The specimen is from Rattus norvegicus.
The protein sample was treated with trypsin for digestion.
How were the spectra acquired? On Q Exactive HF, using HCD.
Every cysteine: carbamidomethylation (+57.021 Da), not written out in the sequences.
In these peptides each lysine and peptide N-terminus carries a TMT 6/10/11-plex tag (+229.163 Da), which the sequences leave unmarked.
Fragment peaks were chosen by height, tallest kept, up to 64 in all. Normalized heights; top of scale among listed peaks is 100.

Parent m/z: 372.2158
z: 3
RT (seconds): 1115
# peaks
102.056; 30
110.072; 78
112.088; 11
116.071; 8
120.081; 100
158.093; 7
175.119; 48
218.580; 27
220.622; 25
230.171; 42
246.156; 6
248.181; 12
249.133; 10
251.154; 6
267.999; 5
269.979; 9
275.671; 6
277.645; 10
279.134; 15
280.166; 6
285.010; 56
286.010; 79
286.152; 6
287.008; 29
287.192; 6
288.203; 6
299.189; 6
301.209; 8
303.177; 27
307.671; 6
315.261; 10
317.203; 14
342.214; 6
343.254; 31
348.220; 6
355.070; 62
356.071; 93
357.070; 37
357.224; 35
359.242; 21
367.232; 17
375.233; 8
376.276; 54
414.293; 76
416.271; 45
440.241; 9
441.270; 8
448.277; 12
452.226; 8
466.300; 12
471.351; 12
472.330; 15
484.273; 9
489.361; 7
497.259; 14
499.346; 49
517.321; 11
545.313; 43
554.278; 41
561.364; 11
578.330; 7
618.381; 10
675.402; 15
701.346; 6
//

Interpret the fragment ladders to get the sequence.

The precursor has m/z 372.2158 and charge 3+, which gives a neutral mass of 1113.626 Da.

The y ions, taken from the C-terminus, build up from water plus a proton (19.018):
y1 175.119: +156.101 = R
y2 303.177: +128.058 = Q
y3 440.241: +137.064 = H
y4 497.259: +57.018 = G
y5 554.278: +57.019 = G
y6 701.346: +147.068 = F
From the end of the y ladder to the whole peptide (MH+): 413.29 = a gap consistent with A + L/I, after taking off the terminal +229.16

b series, read from the N-terminus, starting from a proton (1.007):
b1 343.254: +342.247 = L/I with the terminal +229.16
b2 414.293: +71.039 = A
b3 561.364: +147.071 = F
b4 618.381: +57.017 = G
b5 675.402: +57.021 = G
What is left from the last b ion to MH+ less water: 421.22 = an unassigned stretch

Peptide matched to the spectrum: IAFGGHQR, computed mass 1113.625 Da. These steps cannot tell L from I.

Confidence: very strong
Peak labels: 175.119 y1, 303.177 y2, 440.241 y3, 220.622 y3^2+, 497.259 y4, 249.133 y4^2+, 554.278 y5, 277.645 y5^2+, 701.346 y6, 343.254 b1, 414.293 b2, 561.364 b3, 618.381 b4, 675.402 b5, 158.093 y1-NH3, 286.152 y2-NH3, 315.261 a1, 110.072 immonium H, 112.088 immonium R-NH3, 120.081 immonium F, 230.171 whole tag